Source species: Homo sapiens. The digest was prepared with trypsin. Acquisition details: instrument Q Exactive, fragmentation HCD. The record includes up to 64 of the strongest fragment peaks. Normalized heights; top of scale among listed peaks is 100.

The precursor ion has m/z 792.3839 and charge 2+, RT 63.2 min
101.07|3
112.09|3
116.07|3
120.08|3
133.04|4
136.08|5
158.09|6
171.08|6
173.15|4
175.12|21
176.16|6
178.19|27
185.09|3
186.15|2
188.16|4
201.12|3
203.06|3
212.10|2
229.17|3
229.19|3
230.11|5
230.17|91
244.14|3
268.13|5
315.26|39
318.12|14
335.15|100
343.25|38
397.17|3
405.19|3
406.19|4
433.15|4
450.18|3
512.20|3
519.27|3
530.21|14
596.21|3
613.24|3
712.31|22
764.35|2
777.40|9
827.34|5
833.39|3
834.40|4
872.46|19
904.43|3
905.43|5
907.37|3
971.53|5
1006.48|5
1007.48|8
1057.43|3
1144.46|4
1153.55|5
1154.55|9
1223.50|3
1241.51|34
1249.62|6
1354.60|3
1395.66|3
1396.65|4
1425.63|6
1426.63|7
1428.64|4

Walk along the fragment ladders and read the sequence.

The precursor m/z of 792.3839 at charge 2+ translates to a neutral mass of 1582.753 Da.

y ladder as read from the C-terminus, with water plus a proton (19.018) as the base:
y1 175.12: +156.10 = R
y2 335.15: +160.03 = C(+57.02)
y3 450.18: +115.03 = D
y4 613.24: +163.06 = Y
y5 712.31: +99.07 = V
y6 827.34: +115.03 = D
y8 1057.43: +230.09 = a gap that fits E + T, or M + V (order open)
y9 1144.46: +87.03 = S
y10 1241.51: +97.05 = P
MH+ - last y ion: 342.25 = L/I with the terminal +229.16

b ladder (N-terminus first), start = proton (1.007):
b1 343.25: +342.24 = L/I with the terminal +229.16
b? 872.46: +529.21 = a gap (residues unknown)
b? 971.53: +99.07 = V
b? 1249.62: +278.09 = a gap that fits D + Y, or F + M, or M + M(+15.99) (order open)
Gap between the last b ion and the whole peptide (MH+, less water): 316.13 = a gap that fits C(+57.02) + R (order open)

So far the sequence reads (+229.16)-LPS<gap 230.09>DVYDC(+57.02)R, with masses in place of the unread parts. Read L as L or I.

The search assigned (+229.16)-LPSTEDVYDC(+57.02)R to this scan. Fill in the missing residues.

TE accounts for the 230.09 gap (calc. 230.090).
The whole peptide comes to 1582.750 Da, against 1582.753 measured.

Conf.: 0.99
Annotated peaks: 112.09 imm(R-17), 133.04 imm(C(cam)), 136.08 imm(Y), 158.09 y1-17, 175.12 y1, 185.09 int PS, 230.17 cleaved tag, 315.26 a1, 318.12 y2-17, 335.15 y2, 343.25 b1, 433.15 y3-17, 450.18 y3, 530.21 int PSTED, 596.21 y4-17, 613.24 y4, 712.31 y5, 827.34 y6, 872.46 b6, 971.53 b7, 1057.43 y8, 1144.46 y9, 1223.50 y10-18, 1241.51 y10, 1249.62 b9